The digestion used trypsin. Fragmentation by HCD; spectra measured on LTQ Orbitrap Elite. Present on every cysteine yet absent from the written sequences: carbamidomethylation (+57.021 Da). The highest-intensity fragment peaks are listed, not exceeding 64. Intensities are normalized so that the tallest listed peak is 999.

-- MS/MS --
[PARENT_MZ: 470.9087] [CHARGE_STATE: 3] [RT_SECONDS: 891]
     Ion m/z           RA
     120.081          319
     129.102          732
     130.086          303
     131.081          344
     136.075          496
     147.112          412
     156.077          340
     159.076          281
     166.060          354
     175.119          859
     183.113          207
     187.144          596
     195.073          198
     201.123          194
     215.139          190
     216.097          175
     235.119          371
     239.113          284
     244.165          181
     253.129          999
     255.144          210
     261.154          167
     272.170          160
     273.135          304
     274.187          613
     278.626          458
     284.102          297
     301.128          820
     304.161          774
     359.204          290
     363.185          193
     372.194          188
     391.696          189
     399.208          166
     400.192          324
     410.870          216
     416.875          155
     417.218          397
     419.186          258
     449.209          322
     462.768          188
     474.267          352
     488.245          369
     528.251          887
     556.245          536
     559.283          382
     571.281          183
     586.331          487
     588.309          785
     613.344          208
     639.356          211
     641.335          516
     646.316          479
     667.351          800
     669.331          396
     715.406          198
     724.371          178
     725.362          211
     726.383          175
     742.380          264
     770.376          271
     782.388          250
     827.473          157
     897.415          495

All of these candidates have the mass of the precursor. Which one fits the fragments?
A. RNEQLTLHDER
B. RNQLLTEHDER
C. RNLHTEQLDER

Answer: A

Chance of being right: 0.99
Marked peaks:
y1: 175.119
y2: 304.161
y3: 419.186
y4: 556.245
y4^2: 278.626
y5: 669.331
y6: 770.376
b3: 400.192
b4: 528.251
b5: 641.335
b6: 742.380
b6-H2O: 724.371
b6-NH3: 725.362
b6-NH3^2: 363.185
a3: 372.194
a5: 613.344